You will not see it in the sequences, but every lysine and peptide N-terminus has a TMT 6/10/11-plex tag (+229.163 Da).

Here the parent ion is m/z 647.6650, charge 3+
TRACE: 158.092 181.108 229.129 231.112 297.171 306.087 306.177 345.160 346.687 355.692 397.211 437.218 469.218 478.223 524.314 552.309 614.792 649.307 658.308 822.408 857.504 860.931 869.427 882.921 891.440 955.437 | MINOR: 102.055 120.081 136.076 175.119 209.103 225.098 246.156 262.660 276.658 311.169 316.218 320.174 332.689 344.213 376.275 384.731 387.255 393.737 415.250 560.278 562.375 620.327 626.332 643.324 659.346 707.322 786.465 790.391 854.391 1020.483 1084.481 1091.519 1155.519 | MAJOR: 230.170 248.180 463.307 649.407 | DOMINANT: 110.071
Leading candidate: NM[Oxidation]SEFTEAHSVSK
Conf.: 99%
Could also be: -
Modified residues: oxidation on M2; Precursor mass error: +0.8 ppm; Matched intensity: 57%; Cleavage: one end was not made by the enzyme; Order not shown by the fragments: M2-E4
Annotation: 376.275 is y_1+ | 463.307 is y_2+ | 562.375 is y_3+ | 649.407 is y_4+ | 786.465 is y_5+ | 393.737 is y_5++ | 857.504 is y_6+ | 344.213 is b_1+ | 707.322 is b_4+ | 854.391 is b_5+ | 955.437 is b_6+ | 1084.481 is b_7+ | 1155.519 is b_8+ | 384.731 is y_5-H2O++ | 790.391 is y_12-H2O++ | 643.324 is b_4-CH4SO+ | 891.440 is b_6-CH4SO+ | 1020.483 is b_7-CH4SO+ | 1091.519 is b_8-CH4SO+ | 316.218 is a_1+ | 626.332 is parent-CH4SO+++ | 181.108 is internal-AH-CO | 209.103 is internal-AH | 225.098 is internal-HS | 102.055 is imm(E) | 110.071 is imm(H) | 120.081 is imm(F) | 230.170 is tag ion

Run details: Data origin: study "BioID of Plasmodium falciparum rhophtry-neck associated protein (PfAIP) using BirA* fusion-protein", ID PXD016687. Organism(s): Plasmodium falciparum. The sample: material: schizont-infected erythrocytes; genotype: PfAIP-2xFKBP-GFP with mCherry-FRB-BirA* ligase; extract: streptavidin enrichment of biotinylated proteins; method: TMT labelling, nanoLC-MS/MS Q Exactive Plus, positive DDA; mixed samples: rapalog-treated and untreated. The proteins had been digested by trypsin.